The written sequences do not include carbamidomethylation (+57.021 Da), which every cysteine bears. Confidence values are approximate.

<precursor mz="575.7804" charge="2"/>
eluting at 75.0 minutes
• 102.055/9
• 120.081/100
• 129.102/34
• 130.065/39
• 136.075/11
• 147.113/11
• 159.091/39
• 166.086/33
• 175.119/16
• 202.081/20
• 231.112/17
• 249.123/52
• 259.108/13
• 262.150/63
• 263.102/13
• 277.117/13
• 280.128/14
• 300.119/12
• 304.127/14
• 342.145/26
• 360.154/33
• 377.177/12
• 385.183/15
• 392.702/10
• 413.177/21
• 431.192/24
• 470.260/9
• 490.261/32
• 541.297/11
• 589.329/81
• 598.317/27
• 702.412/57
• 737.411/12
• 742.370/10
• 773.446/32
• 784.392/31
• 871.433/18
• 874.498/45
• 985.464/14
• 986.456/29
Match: KPSDLGWSNF
Match confidence: firm
Calculated mass: 1149.5455 Da | Precursor error: +0.7 ppm | Matched intensity: 30%
What each peak is: immonium F = 120.081, immonium W = 159.091, y1 = 166.086, y2-NH3 = 263.102, y2 = 280.128, internal-PSD = 300.119, b7^2+ = 392.702, b5 = 541.297, b6 = 598.317, b7 = 784.392, b8 = 871.433, b9 = 985.464

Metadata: The sample was prepared from Marchantia polymorpha. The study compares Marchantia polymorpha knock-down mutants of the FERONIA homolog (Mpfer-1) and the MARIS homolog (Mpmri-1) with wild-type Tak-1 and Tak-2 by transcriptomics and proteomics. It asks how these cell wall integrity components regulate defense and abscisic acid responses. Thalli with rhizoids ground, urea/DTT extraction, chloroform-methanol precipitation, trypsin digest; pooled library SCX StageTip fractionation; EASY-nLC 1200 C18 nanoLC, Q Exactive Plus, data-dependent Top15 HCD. Recorded for this sample: run type: fraction series; material: thallus with rhizoids; pooled conditions: Tak-1, Tak-2, Mpfer-1, Mpmri-1; extract: strong cation exchange fractionation; fraction: SCX fraction 7. Proteins were subjected to digestion with trypsin. Mass spectrometer: Q Exactive Plus. Fragmentation method: HCD.